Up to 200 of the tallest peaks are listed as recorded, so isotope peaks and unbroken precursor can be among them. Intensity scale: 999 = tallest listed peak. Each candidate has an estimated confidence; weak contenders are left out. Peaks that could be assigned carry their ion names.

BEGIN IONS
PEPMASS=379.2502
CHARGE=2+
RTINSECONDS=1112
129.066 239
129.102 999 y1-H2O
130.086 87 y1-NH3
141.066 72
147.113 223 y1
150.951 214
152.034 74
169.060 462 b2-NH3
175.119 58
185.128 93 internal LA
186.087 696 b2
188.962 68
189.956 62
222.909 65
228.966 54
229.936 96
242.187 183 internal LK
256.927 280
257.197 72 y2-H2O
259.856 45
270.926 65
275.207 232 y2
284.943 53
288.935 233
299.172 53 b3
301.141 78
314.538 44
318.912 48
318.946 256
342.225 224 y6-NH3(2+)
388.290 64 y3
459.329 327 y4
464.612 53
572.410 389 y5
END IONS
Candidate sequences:
#1 GQLALKK (0.98)
Mods: none; Chemical formula: C34H64N10O9; Theoretical neutral mass: 756.4858 Da; Error: +0.1 ppm; Bonds covered: 5 of 6; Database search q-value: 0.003; Organism: Plasmodium falciparum; Precursor neutral mass: 756.486 Da

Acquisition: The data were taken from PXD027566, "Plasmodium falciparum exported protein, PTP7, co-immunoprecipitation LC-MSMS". organism=Plasmodium falciparum 3D7. Experimental condition: material: infected red blood cells, mid-trophozoite stage; genotype: PTP7-GFP endogenous tag; treatment: GFP-Trap pull-down of PTP7-GFP; time: mid-trophozoite stage; medium: RPMI 1640 with human serum and AlbuMAX II, human red blood cells; extract: co-immunoprecipitation eluate (GFP-Trap). The enzyme used for digestion was trypsin. Spectra from Q Exactive HF.